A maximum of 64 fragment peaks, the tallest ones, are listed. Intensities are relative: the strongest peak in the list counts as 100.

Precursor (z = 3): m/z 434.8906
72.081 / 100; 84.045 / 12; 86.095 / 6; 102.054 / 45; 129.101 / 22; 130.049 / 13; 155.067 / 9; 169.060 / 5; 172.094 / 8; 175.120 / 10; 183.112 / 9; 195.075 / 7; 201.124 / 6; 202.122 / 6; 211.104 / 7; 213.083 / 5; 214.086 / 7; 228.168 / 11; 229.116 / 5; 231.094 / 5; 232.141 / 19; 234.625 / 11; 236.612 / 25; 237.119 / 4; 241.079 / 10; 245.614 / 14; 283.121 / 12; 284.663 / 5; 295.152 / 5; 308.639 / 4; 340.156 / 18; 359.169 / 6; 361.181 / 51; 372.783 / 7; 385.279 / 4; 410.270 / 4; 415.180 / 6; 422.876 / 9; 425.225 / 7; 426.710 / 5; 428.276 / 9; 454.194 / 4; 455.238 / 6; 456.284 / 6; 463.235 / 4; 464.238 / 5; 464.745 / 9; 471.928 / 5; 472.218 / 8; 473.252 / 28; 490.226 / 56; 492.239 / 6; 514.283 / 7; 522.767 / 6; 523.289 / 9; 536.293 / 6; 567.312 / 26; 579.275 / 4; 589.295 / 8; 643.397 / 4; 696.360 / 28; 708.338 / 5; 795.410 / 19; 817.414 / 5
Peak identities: {"y1 +R": 175.120, "y2 +G": 232.141, "y3 +E": 361.181, "y4 +E": 490.226, "y4(2+)": 245.614, "y5 +V": 589.295, "y5(2+)": 295.152, "y7 +VE": 817.414, "y8(2+) +K": 473.252, "y4-H2O": 472.218, "y4-H2O(2+)": 236.612, "y8-NH3(2+)": 464.745, "y9-NH3(2+)": 514.283, "b2-H2O": 241.079, "b3-H2O": 340.156, "b4-H2O(2+)": 234.625, "b5-H2O": 567.312, "b6-H2O": 696.360, "b7-H2O": 795.410, "b8-NH3(2+)": 463.235, "a1": 102.054, "a2": 231.094, "internal-VEEG": 415.180, "internal-EVKV": 456.284, "V immonium": 72.081, "E-H2O immonium": 84.045}
Putative peptide: EEVKVEVEEGR - 0.99
Modified residues: none
Molecular formula: C54H91N15O22
Theoretical neutral mass: 1301.6463 Da
Mass error: +2.8 ppm
Bonds covered: 7 of 10
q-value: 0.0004
Measured neutral mass: 1301.650 Da
Order not shown by the fragments: E1-V3, V5-E6

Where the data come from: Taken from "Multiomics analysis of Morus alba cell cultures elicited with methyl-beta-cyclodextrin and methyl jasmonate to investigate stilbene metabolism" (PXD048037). Origin (species): Morus alba. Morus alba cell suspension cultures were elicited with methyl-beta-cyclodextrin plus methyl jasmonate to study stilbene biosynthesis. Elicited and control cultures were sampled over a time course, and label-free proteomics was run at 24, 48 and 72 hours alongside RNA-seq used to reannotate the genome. The sample: material: suspension culture cells; extract: total protein, phenol extraction, tryptic digest; time: 24 h. Digestion protease: trypsin. The peptide ions were fragmented by CID; the mass spectrometer was 6550 iFunnel Q-TOF LC/MS.